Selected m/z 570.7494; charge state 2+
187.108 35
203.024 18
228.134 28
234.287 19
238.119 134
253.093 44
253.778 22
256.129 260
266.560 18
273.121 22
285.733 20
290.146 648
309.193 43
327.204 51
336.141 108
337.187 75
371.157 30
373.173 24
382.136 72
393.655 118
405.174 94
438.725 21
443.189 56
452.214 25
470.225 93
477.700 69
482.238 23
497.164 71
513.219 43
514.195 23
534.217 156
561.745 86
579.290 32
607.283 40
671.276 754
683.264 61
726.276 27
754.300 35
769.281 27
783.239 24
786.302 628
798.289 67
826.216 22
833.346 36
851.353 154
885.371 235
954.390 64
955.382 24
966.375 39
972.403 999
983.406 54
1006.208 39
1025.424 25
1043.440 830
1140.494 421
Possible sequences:
- PASVDHEDDR, 99%
PTMs: none
Formula: C45H69N15O20
Calculated monoisotopic mass: 1139.4843 Da
Error: -0.1 ppm
Cleavages seen: 9 of 9
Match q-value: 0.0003
Assignments:
* 187.108 = int SV
* 228.134 = a3
* 238.119 = b3-H2O
* 253.093 = int DH
* 256.129 = b3
* 273.121 = y2-NH3
* 290.146 = y2
* 336.141 = y5²⁺
* 337.187 = b4-H2O
* 373.173 = int ASVD
* 382.136 = int DHE
* 393.655 = y6²⁺
* 405.174 = y3
* 443.189 = y7²⁺
* 452.214 = b5-H2O
* 470.225 = b5
* 477.700 = y8-H2O²⁺
* 497.164 = int DHED
* 513.219 = y9-H2O²⁺
* 534.217 = y4
* 561.745 = p-H2O²⁺
* 579.290 = a6
* 607.283 = b6
* 671.276 = y5
* 769.281 = y6-NH3
* 786.302 = y6
* 833.346 = b8-H2O
* 851.353 = b8
* 885.371 = y7
* 954.390 = y8-H2O
* 955.382 = y8-NH3
* 966.375 = b9
* 972.403 = y8
* 1025.424 = y9-H2O
* 1043.440 = y9
* 1140.494 = p

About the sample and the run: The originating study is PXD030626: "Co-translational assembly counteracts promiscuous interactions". The analysed material came from Saccharomyces cerevisiae. Enzyme: trypsin. Instrument of acquisition: Orbitrap Fusion Lumos. The peak lists were processed by MaxQuant, which moves fragments of known charge to their 1+ m/z.